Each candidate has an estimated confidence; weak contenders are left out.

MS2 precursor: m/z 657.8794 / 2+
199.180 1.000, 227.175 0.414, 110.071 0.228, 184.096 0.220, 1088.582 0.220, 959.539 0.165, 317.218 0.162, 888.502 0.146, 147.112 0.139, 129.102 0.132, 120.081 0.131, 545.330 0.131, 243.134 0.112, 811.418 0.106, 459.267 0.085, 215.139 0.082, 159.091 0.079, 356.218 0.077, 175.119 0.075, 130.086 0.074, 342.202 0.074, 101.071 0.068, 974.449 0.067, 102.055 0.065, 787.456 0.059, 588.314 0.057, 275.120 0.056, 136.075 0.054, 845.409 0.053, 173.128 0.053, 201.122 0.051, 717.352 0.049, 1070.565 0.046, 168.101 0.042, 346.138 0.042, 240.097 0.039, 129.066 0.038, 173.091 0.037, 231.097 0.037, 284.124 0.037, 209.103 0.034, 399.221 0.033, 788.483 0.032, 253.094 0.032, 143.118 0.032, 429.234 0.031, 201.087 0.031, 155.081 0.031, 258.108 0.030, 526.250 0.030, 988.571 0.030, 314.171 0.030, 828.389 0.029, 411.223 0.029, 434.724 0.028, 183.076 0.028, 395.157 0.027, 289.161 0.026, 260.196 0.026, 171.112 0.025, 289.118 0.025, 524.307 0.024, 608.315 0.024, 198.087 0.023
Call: LLEATELK(succ)GIK (almost certain)
PTMs: succinylation on K8
Chemical formula: C59H103N13O20
Calculated mass: 1313.7442 Da
Precursor mass error: +0.0 ppm
Explained intensity: 62%
Bonds covered: 8 of 10
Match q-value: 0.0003
Protein match: Spectrin alpha chain, non-erythrocytic 1 (Sptan1, P16546)
Residues: 663-673
Neutral mass: 1313.744 Da
Peak identities:
102.055	imm E
129.102	y1-18
130.086	y1-17
143.118	internal GI-28
147.112	y1
155.081	internal AT-18
171.112	internal GI
173.091	internal AT
183.076	internal EA-18
199.180	a2
201.087	internal EA
215.139	internal LE-28
227.175	b2
231.097	internal TE
243.134	internal LE
260.196	y2
314.171	internal LEA
317.218	y3
342.202	internal LK(succ)
356.218	b3
399.221	internal LK(succ)G
545.330	y4
787.456	y6
888.502	y7
959.539	y8
1070.565	y9-18
1088.582	y9

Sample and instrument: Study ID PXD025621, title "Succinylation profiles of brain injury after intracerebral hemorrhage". Species sampled: Mus musculus. Brain tissue lysed in urea buffer with nicotinamide and trichostatin A, trypsin-digested, succinyllysine peptides enriched with antibody beads, C18 ZipTip desalting; EASY-nLC 1200 reverse-phase gradient, Q Exactive HF(-X) data-dependent HCD, label-free quantification. Experimental condition: strain: C57BL/6; material: brain tissue; treatment: sham (saline injection); time: 3 days after surgery; extract: succinyllysine-enriched peptides. Peptides were produced with trypsin as the protease. Peptides were fragmented with HCD and the spectra were recorded on Q Exactive HF.